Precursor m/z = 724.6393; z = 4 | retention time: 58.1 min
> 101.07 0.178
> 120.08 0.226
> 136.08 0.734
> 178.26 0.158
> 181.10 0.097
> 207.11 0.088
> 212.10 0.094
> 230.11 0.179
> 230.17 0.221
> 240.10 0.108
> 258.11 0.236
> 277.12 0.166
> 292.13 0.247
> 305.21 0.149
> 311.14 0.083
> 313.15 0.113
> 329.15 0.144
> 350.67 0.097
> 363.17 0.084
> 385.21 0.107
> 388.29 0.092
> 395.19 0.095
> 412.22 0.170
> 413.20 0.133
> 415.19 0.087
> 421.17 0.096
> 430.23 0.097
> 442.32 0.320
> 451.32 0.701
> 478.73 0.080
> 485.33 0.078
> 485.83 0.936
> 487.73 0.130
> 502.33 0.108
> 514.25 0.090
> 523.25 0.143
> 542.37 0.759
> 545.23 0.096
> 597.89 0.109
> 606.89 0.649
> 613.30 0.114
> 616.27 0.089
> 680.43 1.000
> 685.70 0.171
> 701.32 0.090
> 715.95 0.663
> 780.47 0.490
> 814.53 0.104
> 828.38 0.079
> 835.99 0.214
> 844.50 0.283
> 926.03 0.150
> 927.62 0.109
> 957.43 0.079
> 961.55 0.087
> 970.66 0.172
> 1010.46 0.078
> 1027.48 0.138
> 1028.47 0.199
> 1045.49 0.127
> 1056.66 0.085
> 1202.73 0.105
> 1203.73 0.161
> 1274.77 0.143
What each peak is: a1 101.07, imm F 120.08, imm Y 136.08, b2-H2O 212.10, b2 230.11, int. QE-H2O 240.10, int. QE 258.11, int. FE 277.12, int. YQ 292.13, cleaved tag 305.21, int. QEA-H2O 311.14, b3-H2O 313.15, int. QEA 329.15, int. QAY 363.17, b4-H2O 412.22, b4-NH3 413.20, int. SQQA 415.19, int. YQE 421.17, b4 430.23, y2^2+ 442.32, y1 451.32, y3^2+ 485.83, y4^2+ 542.37, y5-H2O^2+ 597.89, y5^2+ 606.89, b6-H2O 613.30, y6^2+ 680.43, b7-NH3 701.32, y7^2+ 715.95, y8^2+ 780.47, b8-H2O 828.38, y9-NH3^2+ 835.99, y9^2+ 844.50, y10^2+ 926.03, b9-NH3 957.43, y11^2+ 961.55, y3 970.66, b10-H2O 1027.48, b10-NH3 1028.47, b10 1045.49
Candidate peptides:
1. QTTVSNSQQAYQEAFEISK[TMTpro]K[TMTpro] - high, 99%
Modifications: a TMTpro tag on K19 and a TMTpro tag on K20
Elemental formula: C114[13C]14H205N29[15N]4O42
Monoisotopic mass: 2894.5271 Da
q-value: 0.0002
Protein match: 14-3-3 protein beta/alpha (Ywhab, Q9CQV8)
Species: Mus musculus
Neutral mass: 2894.528 Da
Order taken from the database: Q1-T2, T3-V4, S5-Q9

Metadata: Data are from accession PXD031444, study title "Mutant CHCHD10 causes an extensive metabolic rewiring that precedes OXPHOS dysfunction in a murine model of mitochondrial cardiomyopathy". Sample species: Mus musculus. Sample conditions: material: heart. The digest was prepared with trypsin. Fragment spectra were generated by HCD and measured on Orbitrap Fusion Lumos.